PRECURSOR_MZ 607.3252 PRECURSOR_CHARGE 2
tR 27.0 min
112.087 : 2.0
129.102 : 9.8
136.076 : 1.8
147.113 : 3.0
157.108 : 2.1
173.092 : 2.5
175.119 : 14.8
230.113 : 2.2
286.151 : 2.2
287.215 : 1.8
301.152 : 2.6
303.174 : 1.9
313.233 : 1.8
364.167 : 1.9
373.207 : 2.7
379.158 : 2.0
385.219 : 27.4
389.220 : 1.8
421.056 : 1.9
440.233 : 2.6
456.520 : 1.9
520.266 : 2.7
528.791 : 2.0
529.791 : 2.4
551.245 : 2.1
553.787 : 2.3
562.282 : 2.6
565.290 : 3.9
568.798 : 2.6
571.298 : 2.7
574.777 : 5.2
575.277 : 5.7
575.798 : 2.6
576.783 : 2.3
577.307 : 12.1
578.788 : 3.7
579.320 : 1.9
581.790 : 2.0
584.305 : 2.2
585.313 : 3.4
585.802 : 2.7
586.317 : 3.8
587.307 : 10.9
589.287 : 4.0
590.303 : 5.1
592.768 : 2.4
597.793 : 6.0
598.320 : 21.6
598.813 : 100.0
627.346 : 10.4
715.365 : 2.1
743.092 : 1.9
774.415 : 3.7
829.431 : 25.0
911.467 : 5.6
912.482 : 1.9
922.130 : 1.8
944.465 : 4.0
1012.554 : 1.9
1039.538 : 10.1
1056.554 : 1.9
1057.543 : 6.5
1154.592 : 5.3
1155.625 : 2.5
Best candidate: RLDLEFHQR
Match probability: 0.99
PTMs: none
Elemental formula: C53H84N18O15
Bonds covered: 7 of 8
Neutral mass: 1212.636 Da
Assigned peaks: y1 +R (175.119), y2 +Q (303.174), y3 +H (440.233), y4 +F (587.307), y6 +LE (829.431), y7 +D (944.465), y8 +L (1057.543), b3 +RLD (385.219), b5 +LE (627.346), b6 +F (774.415), b7 +H (911.467), b8 +Q (1039.538), b8²⁺ (520.266), y1-H2O (157.108), y2-NH3 (286.151), prec-H2O²⁺ (598.320), prec-NH3²⁺ (598.813), immonium R-NH3 (112.087)

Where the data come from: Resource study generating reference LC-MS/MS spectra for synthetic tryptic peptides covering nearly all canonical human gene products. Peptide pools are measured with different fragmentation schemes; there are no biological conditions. Fragmentation = HCD. The peptides are synthetic standards.